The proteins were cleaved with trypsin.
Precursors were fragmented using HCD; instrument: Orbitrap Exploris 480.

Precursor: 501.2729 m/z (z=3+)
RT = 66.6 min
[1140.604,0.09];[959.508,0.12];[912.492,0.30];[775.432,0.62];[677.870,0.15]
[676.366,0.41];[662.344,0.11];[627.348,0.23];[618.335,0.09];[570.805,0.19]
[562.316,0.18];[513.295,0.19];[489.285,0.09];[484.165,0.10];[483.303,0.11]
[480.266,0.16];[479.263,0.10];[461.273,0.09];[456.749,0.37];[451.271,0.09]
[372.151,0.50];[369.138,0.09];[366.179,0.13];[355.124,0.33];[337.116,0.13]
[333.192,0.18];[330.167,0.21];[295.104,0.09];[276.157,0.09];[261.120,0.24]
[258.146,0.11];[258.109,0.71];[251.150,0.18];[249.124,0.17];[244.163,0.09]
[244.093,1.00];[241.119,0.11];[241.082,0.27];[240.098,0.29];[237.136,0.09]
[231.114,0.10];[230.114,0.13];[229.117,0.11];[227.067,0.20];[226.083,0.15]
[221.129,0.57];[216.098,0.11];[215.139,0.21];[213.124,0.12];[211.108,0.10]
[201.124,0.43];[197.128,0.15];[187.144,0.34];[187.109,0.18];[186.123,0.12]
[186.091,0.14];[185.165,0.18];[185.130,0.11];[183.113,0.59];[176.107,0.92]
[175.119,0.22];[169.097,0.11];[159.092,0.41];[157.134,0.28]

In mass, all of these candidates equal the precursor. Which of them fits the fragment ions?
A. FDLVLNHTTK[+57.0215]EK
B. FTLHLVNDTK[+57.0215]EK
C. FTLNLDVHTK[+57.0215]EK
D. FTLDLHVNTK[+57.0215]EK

The answer is D, FTLDLHVNTK[+57.0215]EK.

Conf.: 0.90
Labelled peaks: 221.13 -> a2, 231.11 -> b2-H2O, 249.12 -> b2, 258.15 -> y2-H2O, 276.16 -> y2, 330.17 -> int TLD, 366.18 -> int DLH, 456.75 -> y7++, 461.27 -> y3, 479.26 -> int LDLH, 513.30 -> y8++, 562.32 -> y4, 570.81 -> y9++, 627.35 -> y10++, 676.37 -> y5, 677.87 -> y11++, 775.43 -> y6, 912.49 -> y7, 1140.60 -> y9